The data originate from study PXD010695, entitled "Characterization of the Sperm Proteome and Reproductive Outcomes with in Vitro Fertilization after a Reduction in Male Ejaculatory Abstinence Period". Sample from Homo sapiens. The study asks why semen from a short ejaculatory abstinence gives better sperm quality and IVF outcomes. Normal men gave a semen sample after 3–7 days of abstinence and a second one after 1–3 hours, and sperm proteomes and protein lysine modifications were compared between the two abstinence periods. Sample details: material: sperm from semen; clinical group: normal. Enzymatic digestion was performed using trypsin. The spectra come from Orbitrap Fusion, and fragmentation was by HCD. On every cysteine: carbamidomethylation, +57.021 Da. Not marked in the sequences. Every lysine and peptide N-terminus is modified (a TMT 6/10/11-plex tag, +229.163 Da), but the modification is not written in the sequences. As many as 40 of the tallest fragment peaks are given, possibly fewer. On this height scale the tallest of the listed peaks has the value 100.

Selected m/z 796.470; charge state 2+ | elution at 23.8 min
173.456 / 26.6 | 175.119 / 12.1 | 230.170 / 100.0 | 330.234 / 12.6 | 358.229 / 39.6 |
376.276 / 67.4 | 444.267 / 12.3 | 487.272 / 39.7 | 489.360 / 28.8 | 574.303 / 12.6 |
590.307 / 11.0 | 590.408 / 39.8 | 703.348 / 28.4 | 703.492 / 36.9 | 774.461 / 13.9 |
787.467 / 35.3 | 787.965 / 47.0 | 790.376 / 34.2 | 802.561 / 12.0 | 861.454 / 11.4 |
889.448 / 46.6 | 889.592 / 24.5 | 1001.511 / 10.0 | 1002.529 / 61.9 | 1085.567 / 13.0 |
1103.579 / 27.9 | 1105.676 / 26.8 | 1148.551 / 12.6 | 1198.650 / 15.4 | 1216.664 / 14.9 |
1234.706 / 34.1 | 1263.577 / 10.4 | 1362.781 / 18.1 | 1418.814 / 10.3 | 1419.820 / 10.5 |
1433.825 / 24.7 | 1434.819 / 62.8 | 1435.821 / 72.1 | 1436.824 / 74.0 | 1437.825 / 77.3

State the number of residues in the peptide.
The peptide has 10 residues.

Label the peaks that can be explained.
{"230.170": "whole tag", "376.276": "y1", "1002.529": "b7", "787.965": "parent-H2O++ iso1", "889.448": "b6", "590.408": "y3", "487.272": "b2", "358.229": "b1", "703.492": "y4", "787.467": "parent-H2O++", "790.376": "b5", "1234.706": "y9", "489.360": "y2", "703.348": "b4", "1103.579": "b8", "1105.676": "y8", "889.592": "y6", "1198.650": "b9-H2O", "1216.664": "b9", "1085.567": "b8-H2O", "330.234": "a1", "574.303": "b3", "802.561": "y5", "861.454": "a6"}

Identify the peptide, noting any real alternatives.
QESESVLTLK 99%

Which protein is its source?
Serine/threonine-protein phosphatase 2B catalytic subunit gamma isoform (PPP3CC, P48454), residues 409 to 418.

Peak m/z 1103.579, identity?
Ion: b8. m/z: 1103.579. Corresponds to the first 8 residues (QESESVLT), charge 1+.